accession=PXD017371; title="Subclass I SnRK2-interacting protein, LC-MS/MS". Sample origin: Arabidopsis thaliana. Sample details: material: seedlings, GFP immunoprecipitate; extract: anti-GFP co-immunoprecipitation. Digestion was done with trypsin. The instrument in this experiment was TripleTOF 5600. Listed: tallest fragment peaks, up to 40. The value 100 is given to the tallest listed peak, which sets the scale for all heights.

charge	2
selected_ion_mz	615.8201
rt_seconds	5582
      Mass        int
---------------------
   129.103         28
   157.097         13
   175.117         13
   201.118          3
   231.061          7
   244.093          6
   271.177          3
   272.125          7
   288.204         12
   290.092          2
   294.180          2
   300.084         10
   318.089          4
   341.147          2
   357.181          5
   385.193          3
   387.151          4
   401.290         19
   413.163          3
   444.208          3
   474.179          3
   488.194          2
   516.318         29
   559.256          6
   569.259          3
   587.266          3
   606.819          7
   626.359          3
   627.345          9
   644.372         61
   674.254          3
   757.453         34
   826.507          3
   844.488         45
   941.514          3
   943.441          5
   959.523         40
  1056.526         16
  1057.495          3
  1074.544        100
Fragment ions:
mz,ion
175.117,y1
288.204,y2
401.290,y3
516.318,y4
644.372,y5
757.453,y6
844.488,y7
959.523,y8
1074.544,y9
157.097,b2
272.125,b3
387.151,b4
474.179,b5
587.266,b6
943.441,b9
1056.526,b10
271.177,y2-NH3
626.359,y5-H2O
627.345,y5-NH3
941.514,y8-H2O
569.259,b6-H2O
129.103,a2
606.819,p-H2O++
231.061,internal DD
244.093,internal QD
444.208,internal DSLQ
Top candidate: GVDDSLQDILR [near certain, 99%]
Modified residues: none
Mass error: +0.4 ppm
Intensity explained: 90%
Bonds covered: 9 of 10
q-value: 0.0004
Measured neutral mass: 1229.626 Da
Stretches of unproven order: G1-V2